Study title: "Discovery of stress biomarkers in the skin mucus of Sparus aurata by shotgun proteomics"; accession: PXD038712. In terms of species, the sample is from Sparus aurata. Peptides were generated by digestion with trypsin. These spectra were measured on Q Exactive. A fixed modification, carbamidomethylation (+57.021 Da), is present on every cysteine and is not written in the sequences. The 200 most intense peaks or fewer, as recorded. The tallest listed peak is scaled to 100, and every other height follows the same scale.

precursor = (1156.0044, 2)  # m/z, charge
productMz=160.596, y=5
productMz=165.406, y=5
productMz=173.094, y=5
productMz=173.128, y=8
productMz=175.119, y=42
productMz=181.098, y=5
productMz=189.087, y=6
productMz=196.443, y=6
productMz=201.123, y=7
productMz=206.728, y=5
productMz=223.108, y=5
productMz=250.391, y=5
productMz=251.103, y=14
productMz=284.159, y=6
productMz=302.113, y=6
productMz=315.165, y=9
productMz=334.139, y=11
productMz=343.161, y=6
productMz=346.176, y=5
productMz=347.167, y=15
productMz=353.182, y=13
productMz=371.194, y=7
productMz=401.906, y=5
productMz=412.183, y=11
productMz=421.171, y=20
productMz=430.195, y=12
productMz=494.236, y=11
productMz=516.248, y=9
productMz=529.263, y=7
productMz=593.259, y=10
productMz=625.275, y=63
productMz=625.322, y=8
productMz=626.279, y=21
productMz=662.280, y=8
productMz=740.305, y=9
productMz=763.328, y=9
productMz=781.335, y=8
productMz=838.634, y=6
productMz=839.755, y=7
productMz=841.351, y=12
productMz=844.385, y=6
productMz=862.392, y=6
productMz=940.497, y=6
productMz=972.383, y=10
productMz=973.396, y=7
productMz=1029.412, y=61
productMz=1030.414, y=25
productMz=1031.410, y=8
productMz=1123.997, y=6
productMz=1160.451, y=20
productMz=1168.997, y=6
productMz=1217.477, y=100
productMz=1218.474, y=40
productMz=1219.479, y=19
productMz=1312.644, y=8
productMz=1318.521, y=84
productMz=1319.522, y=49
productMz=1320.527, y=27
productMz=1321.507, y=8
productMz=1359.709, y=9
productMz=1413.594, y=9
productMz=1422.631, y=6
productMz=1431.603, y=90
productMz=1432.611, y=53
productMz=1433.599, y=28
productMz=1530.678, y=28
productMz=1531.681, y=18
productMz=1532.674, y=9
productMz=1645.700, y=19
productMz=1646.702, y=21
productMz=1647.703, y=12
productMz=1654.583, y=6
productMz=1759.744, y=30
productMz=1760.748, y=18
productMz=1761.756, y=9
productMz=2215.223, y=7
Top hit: TSYSLNDVLTGMGMTDMFGDR [0.99]
Modified residues: none | Formula: C96H151N25O35S3 | Precursor mass error: -1.0 ppm | Precursor neutral mass: 2309.994 Da
Identified fragments:
175.119,y1+
347.167,y3+
494.236,y4+
625.275,y5+
740.305,y6+
841.351,y7+
972.383,y8+
1029.412,y9+
1160.451,y10+
1217.477,y11+
1318.521,y12+
1431.603,y13+
1530.678,y14+
1645.700,y15+
1759.744,y16+
189.087,b2+
781.335,b7+
1413.594,y13-H2O+
334.139,b3-H2O+
421.171,b4-H2O+
763.328,b7-H2O+
862.392,b8-H2O+
173.128,int. SL-CO
201.123,int. SL
223.108,int. SY-CO
251.103,int. SY
315.165,int. SLN
343.161,int. LND
430.195,int. SLND
626.279,y5+ M+1
1030.414,y9+ M+1
1031.410,y9+ M+2
1218.474,y11+ M+1
1219.479,y11+ M+2
1319.522,y12+ M+1
1320.527,y12+ M+2
1432.611,y13+ M+1
1531.681,y14+ M+1
1532.674,y14+ M+2
1646.702,y15+ M+1
1647.703,y15+ M+2
1760.748,y16+ M+1
1761.756,y16+ M+2